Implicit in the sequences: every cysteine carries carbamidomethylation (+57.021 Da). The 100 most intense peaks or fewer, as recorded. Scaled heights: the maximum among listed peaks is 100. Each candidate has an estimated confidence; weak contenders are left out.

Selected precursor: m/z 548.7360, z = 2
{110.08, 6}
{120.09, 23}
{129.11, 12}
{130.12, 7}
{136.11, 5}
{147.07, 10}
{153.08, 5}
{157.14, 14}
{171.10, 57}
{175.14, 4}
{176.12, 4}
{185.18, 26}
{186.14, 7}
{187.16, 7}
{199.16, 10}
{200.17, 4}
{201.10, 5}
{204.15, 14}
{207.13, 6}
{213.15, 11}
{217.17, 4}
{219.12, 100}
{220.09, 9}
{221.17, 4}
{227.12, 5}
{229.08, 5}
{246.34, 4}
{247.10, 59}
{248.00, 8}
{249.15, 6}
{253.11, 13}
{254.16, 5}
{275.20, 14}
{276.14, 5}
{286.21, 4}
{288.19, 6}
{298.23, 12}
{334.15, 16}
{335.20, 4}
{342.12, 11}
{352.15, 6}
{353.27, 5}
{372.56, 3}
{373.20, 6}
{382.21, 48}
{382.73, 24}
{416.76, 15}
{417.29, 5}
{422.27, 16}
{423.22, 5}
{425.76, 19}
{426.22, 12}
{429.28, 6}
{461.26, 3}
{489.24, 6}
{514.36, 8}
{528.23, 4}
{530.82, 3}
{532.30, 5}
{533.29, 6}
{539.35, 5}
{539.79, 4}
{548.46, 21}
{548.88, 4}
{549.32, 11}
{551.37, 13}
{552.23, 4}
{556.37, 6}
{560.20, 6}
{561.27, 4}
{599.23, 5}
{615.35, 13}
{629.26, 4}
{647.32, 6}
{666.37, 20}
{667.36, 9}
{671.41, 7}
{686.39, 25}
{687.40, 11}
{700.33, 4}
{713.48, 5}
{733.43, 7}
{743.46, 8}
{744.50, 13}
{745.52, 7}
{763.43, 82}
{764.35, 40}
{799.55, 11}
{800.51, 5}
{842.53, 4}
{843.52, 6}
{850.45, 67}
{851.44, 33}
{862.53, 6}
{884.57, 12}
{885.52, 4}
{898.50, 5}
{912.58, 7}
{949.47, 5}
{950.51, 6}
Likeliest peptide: DMSPDEFAGK
Confidence: secure
Modifications: none; Theoretical neutral mass: 1095.4543 Da; Error: +2.9 ppm; Intensity explained: 51%; Cleavages seen: 8 of 9; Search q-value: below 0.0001; Source protein: ParB-like partition protein (Nmar_1331, A9A2I8); Location: 249-258; Measured neutral mass: 1095.457 Da
Fragment ions: Imm-F (120.09); y1-H2O (129.11); y1 (147.07); y2-NH3 (187.16); y2 (204.15); a2 (219.12); b2-H2O (229.08); b2 (247.10); y3 (275.20); b3 (334.15); y7++ (382.21); y4 (422.27); y4 isotope (423.22); y8++ (425.76); b5-H2O (528.23); y5-H2O (533.29); y5 (551.37); y5 isotope (552.23); a6 (647.32); y6 (666.37); y6 isotope (667.36); y7 (763.43); y7 isotope (764.35); y8 (850.45); y8 isotope (851.44); b9 (950.51)

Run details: Species sampled: Nitrosopumilus maritimus SCM1. The sample: strain: SCM1; material: whole cells; medium: trace metal clean medium with 1 mM ammonia. Protease used: trypsin. The measurements were made on Orbitrap Fusion. Fragment masses are of low resolution, good to about 0.5 m/z.